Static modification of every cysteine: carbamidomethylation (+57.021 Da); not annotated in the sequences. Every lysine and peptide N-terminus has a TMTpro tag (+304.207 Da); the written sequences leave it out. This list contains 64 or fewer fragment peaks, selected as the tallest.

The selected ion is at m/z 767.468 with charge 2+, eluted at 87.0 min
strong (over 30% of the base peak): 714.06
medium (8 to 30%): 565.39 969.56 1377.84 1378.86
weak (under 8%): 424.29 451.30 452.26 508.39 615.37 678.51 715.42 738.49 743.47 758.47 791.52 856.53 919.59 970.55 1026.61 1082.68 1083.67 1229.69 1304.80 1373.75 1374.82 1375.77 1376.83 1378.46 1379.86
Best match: FYGALLGGK (prob. 0.99)
Molecular formula: C61[13C]14H118N12[15N]4O17 | Theoretical neutral mass: 1532.9212 Da | Intensity explained: 33% | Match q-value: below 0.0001 | Species: Streptomyces formicae | Observed mass: 1532.921 Da | Residues whose order the peaks leave open: G3-A4
Peak assignments: 424.29 a1; 451.30 y1; 452.26 b1; 508.39 y2; 565.39 y3; 615.37 b2; 678.51 y4; 743.47 b4; 758.47 p-H2O(2+); 791.52 y5; 856.53 b5; 919.59 y7; 969.56 b6; 970.55 b6 iso1; 1026.61 b7; 1082.68 y8; 1083.67 b8

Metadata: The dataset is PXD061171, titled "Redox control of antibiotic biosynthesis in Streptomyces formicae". The sample analysed here came from Streptomyces formicae. The sample: material: whole-cell biomass; medium: SFM agar; time: 5 days growth. Enzymatic digestion was performed using trypsin. Recorded with CID fragmentation (instrument: Orbitrap Eclipse). Expect fragment mass errors of up to 0.5 m/z.